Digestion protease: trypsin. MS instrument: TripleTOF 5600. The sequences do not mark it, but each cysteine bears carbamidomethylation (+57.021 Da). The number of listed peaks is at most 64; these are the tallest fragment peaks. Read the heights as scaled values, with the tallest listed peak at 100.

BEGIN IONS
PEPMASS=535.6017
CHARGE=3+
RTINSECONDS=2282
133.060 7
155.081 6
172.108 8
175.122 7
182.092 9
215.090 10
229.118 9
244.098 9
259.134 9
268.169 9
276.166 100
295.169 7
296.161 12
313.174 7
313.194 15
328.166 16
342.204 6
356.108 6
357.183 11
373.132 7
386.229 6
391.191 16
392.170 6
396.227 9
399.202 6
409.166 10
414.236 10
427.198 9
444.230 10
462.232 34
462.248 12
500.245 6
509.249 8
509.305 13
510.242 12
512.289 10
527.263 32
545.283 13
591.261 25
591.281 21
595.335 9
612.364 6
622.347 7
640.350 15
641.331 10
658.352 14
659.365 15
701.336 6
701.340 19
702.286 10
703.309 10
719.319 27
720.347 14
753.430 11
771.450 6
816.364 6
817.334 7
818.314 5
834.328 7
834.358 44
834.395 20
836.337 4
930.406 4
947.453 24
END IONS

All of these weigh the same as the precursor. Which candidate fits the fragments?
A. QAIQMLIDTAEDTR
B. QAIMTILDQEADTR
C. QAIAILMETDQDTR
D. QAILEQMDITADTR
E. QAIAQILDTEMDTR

Answer: B

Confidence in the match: 0.99
Fragment matches:
ion	m/z
a2	172.108
b2-H2O	182.092
internal LD	229.118
y2	276.166
b3-NH3	296.161
internal ILD	342.204
y3	391.191
y7-NH3++	409.166
b4-NH3	427.198
b4	444.230
y4	462.232
b5-H2O	527.263
b5	545.283
y5	591.281
b6-H2O	640.350
b6-NH3	641.331
b6	658.352
y6	719.319
b7-H2O	753.430
b7	771.450
y7-H2O	816.364
y7-NH3	817.334
y7	834.358
y8-NH3	930.406
y8	947.453